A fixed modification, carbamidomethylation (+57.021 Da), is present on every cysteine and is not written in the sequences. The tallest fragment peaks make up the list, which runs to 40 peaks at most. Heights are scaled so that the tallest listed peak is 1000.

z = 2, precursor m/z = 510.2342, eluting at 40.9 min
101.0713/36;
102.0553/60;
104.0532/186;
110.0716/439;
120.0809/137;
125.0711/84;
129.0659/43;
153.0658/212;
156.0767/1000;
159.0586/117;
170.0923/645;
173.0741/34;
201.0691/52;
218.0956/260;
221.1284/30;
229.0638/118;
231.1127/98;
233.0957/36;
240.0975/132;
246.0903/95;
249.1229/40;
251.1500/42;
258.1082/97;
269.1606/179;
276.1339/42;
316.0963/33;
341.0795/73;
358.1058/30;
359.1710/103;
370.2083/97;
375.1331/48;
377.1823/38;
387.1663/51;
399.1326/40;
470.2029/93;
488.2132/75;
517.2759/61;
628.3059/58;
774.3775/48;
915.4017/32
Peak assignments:
y1+: 156.0767
y2+: 269.1606
y3+: 370.2083
y4+: 517.2759
y6+: 774.3775
b2+: 246.0903
b3+: 375.1331
y2-H2O+: 251.1500
y5-NH3+: 628.3059
b2-NH3+: 229.0638
b3-NH3+: 358.1058
a2+: 218.0956
internal FT-CO: 221.1284
internal FT-H2O: 231.1127
internal EQ-H2O: 240.0975
internal FT: 249.1229
internal EQ: 258.1082
internal QF: 276.1339
internal QFT-H2O: 359.1710
internal QFT: 377.1823
imm Q: 101.0713
imm E: 102.0553
imm M: 104.0532
imm H: 110.0716
imm F: 120.0809
Likeliest peptide: NMEQFTIH [very strong]
Mods: none; Theoretical neutral mass: 1018.4542 Da; Error: -0.4 ppm; Share of listed intensity explained: 68%; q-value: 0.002; Organism: Mus musculus; Measured neutral mass: 1018.454 Da; Specificity: one end was not made by the enzyme

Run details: The sample originates from Mus musculus. Sample conditions: strain: CD1; material: plasma; extract: heparin-bound fraction; health: normal pancreas. Proteolytic enzyme: trypsin. For these measurements the instrument was Q Exactive.